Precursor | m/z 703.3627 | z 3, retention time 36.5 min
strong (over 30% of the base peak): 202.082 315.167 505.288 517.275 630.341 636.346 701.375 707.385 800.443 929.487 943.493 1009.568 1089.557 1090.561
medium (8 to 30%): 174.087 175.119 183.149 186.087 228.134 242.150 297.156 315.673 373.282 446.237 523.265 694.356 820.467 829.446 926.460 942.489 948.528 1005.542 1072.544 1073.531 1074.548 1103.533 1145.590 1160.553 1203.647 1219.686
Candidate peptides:
* THVNAIALQGC[Propionamide]EVAPGFGPR: fairly high
Modifications: propionamide on C11
Molecular formula: C92H146N28O27S
Mass error: +1.4 ppm
Matched intensity: 38%
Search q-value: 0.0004
Protein: Actin filament-associated protein 1-like 1 (AFAP1L1, Q8TED9)
Residues: 456-475
Taxon: Homo sapiens
Stretches of unproven order: T1-A5, P15-P19
Marked peaks:
| m/z | ion |
|---|---|
| 175.119 | y1+ |
| 315.673 | y6++ |
| 523.265 | b5+ |
| 630.341 | y6+ |
| 636.346 | b6+ |
| 701.375 | y7+ |
| 707.385 | b7+ |
| 800.443 | y8+ |
| 820.467 | b8+ |
| 929.487 | y9+ |
| 948.528 | b9+ |
| 1005.542 | b10+ |
| 1103.533 | y10+ |
| 1160.553 | y11+ |

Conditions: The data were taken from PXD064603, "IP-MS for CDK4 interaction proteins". The sample was sourced from Homo sapiens. Sample conditions: strain: HEK-293T; material: cells; genotype: Flag-CDK4 overexpression; treatment: anti-Flag immunoprecipitation; time: 48 h after transfection; extract: Flag M2-agarose pull-down, SDS-PAGE. Proteolysis: trypsin. The measurements used Orbitrap Fusion Lumos as the mass spectrometer and HCD for fragmentation.